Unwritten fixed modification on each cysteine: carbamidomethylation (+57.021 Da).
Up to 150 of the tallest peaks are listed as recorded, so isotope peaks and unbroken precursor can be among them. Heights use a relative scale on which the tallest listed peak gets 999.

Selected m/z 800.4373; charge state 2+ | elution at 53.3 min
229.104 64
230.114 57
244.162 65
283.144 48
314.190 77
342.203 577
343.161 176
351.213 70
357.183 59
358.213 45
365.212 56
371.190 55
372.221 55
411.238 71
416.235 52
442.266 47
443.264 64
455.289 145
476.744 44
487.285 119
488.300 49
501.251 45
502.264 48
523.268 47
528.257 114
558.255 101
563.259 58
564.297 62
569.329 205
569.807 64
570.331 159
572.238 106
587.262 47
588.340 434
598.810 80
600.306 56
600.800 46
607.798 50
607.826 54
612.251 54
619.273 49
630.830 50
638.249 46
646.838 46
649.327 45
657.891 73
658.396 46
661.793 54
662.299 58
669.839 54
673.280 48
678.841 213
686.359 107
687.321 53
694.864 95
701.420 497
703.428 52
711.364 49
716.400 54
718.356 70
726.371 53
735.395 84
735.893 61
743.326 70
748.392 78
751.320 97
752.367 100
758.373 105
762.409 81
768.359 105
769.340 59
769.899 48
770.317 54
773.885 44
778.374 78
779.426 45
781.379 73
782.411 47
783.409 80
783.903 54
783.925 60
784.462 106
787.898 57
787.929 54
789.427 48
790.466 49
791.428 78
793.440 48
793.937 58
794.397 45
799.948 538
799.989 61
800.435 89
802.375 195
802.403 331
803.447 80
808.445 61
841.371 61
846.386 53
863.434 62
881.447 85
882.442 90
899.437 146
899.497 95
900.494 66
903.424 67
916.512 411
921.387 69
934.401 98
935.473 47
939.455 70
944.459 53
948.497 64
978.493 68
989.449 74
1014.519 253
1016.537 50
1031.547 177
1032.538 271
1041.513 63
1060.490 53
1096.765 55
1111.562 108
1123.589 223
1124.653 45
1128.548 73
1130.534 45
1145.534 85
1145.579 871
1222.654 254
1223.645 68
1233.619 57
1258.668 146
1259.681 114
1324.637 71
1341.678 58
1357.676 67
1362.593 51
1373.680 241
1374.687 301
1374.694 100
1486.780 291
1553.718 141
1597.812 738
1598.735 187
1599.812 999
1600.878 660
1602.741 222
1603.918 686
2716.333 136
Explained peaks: y11 = 1145.579, b3 = 342.203, y7 = 701.420, y6 = 588.340, y9 = 916.512, y13 13C = 1374.687, y14 = 1486.780, y10-17 = 1014.519, y13 = 1373.680, y13-17^2 = 678.841, b5 = 569.329, y10 = 1031.547, int. DLN = 343.161, b5 13C = 570.331, b8 = 899.437, y12 = 1258.668, b4 = 455.289, y5 = 487.285, y12 13C = 1259.681, y8-18 = 784.462, y13 13C = 1374.694, y9-17 = 899.497, prec^2 = 800.435, b8-18 = 881.447, prec-18^2 = 791.428, b7-17 = 781.379, y11-17 = 1128.548, y7^2 = 351.213, y9-17 13C = 900.494, y2 = 244.162, y11-18^2 = 564.297
Rank 1: IIDLNDNTITTAAPK
Probability: 99%
Next best: none
PTMs: none | Chemical formula: C69H118N18O25 | Calculated mass: 1598.8516 Da | Matched intensity: 35% | Backbone bonds with an ion: 10 of 14 | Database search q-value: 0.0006 | Observed mass: 1598.860 Da | Order not shown by the fragments: N7-T8, T11-A13, P14-K15

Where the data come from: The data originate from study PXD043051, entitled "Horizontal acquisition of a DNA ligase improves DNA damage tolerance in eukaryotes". Source species: Adineta vaga. The sample: material: whole animal soluble protein extract. The protein sample was treated with trypsin for digestion. Run on timsTOF Pro.